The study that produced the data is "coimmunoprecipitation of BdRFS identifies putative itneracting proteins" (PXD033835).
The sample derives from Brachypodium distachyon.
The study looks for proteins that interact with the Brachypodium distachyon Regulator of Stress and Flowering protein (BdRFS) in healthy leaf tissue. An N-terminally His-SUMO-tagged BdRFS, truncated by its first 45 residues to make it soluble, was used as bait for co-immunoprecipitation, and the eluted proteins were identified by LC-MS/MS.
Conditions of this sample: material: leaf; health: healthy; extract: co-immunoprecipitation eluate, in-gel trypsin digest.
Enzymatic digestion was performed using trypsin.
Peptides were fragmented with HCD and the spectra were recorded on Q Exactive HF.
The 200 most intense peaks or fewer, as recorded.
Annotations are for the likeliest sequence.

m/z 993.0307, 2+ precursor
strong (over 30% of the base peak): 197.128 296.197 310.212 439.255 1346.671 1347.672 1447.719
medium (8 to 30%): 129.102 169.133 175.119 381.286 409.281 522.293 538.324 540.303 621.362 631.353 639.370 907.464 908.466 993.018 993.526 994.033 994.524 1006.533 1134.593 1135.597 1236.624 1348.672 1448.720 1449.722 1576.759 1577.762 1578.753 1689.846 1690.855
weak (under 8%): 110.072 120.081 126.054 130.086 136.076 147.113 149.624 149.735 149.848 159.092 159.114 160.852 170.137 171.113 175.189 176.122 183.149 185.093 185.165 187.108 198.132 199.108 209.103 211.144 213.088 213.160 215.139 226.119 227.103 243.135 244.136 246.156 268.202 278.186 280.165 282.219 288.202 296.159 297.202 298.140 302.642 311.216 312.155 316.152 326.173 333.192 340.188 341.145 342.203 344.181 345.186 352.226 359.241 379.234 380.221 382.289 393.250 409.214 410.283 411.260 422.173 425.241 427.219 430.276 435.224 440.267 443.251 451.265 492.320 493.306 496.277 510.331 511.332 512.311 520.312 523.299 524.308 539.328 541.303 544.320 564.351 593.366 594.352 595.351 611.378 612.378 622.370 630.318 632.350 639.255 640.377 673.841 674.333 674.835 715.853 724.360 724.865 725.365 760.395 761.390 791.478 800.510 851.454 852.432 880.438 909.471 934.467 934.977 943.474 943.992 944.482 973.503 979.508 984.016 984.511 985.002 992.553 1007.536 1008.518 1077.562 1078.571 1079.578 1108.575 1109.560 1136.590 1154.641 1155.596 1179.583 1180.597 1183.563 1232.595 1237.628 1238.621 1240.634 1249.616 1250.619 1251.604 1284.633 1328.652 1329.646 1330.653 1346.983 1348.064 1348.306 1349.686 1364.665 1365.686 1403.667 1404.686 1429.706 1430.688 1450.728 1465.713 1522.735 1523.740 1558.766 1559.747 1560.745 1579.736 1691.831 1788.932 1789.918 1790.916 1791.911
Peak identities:
| m/z | ion |
|---|---|
| 175.119 | y1 +R |
| 246.156 | y2 +A |
| 359.241 | y3 +I |
| 430.276 | y4 +A |
| 544.320 | y5 +N |
| 631.353 | y6 +S |
| 760.395 | y7 +E |
| 907.464 | y8 +F |
| 1006.533 | y9 +V |
| 1077.562 | y10 +A |
| 1134.593 | y11 +G |
| 1249.616 | y12 +D |
| 1346.671 | y13 +P |
| 673.841 | y13++ |
| 1447.719 | y14 +T |
| 724.360 | y14++ |
| 1576.759 | y15 +E |
| 1689.846 | y16 +L |
| 197.128 | b2 +VP |
| 296.197 | b3 +V |
| 409.281 | b4 +L |
| 538.324 | b5 +E |
| 639.370 | b6 +T |
| 851.454 | b8 +PD |
| 979.508 | b10 +GA |
| 1232.595 | y12-NH3 |
| 1328.652 | y13-H2O |
| 1329.646 | y13-NH3 |
| 1429.706 | y14-H2O |
| 1430.688 | y14-NH3 |
| 715.853 | y14-NH3++ |
| 1559.747 | y15-NH3 |
| 934.977 | y18-NH3++ |
| 278.186 | b3-H2O |
| 520.312 | b5-H2O |
| 621.362 | b6-H2O |
| 169.133 | a2 |
| 268.202 | a3 |
| 381.286 | a4 |
| 510.331 | a5 |
| 611.378 | a6 |
| 984.016 | precursor-H2O++ |
| 984.511 | precursor-NH3++ |
| 993.018 | precursor++ |
| 171.113 | AV internal |
| 185.093 | PD-CO internal |
| 185.165 | VL-CO internal |
| 199.108 | TP internal |
| 213.088 | PD internal |
| 213.160 | VL internal |
| 215.139 | LE-CO internal |
| 243.135 | LE internal |
| 310.212 | PVL internal |
| 326.173 | LET-H2O internal |
| 341.145 | PDGA internal |
| 342.203 | VLE internal |
| 344.181 | LET internal |
| 439.255 | PVLE internal |
| 443.251 | VLET internal |
| 540.303 | PVLET internal |
| 120.081 | imm(F) |
| 170.137 | a2 isotope |
| 176.122 | y1 isotope |
| 198.132 | b2 isotope |
| 244.136 | LE internal isotope |
| 297.202 | b3 isotope |
| 311.216 | PVL internal isotope |
| 345.186 | LET internal isotope |
| 382.289 | a4 isotope |
| 410.283 | b4 isotope |
| 511.332 | a5 isotope |
| 539.328 | b5 isotope |
| 541.303 | PVLET internal isotope |
| 612.378 | a6 isotope |
| 622.370 | b6-H2O isotope |
| 632.350 | y6 isotope |
| 640.377 | b6 isotope |
| 724.865 | y14++ isotope |
| 725.365 | y14++ 2nd isotope |
| 908.466 | y8 isotope |
| 909.471 | y8 2nd isotope |
| 1007.536 | y9 isotope |
| 1078.571 | y10 isotope |
| 1079.578 | y10 2nd isotope |
| 1135.597 | y11 isotope |
| 1136.590 | y11 2nd isotope |
| 1250.619 | y12 isotope |
| 1330.653 | y13-NH3 isotope |
| 1347.672 | y13 isotope |
| 1348.672 | y13 2nd isotope |
| 1349.686 | y13 3rd isotope |
| 1448.720 | y14 isotope |
| 1449.722 | y14 2nd isotope |
| 1450.728 | y14 3rd isotope |
| 1560.745 | y15-NH3 isotope |
| 1577.762 | y15 isotope |
| 1578.753 | y15 2nd isotope |
| 1690.855 | y16 isotope |
Peptide: VPVLETPDGAVFESNAIAR
Probability: 0.90
Modifications: none; Molecular formula: C88H141N23O29; Explained intensity: 76%; Bond coverage: 17 of 18; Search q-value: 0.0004; Protein match: Elongation factor 1-gamma 2 (LOC100832936, I1GXU5); Precursor neutral mass: 1984.047 Da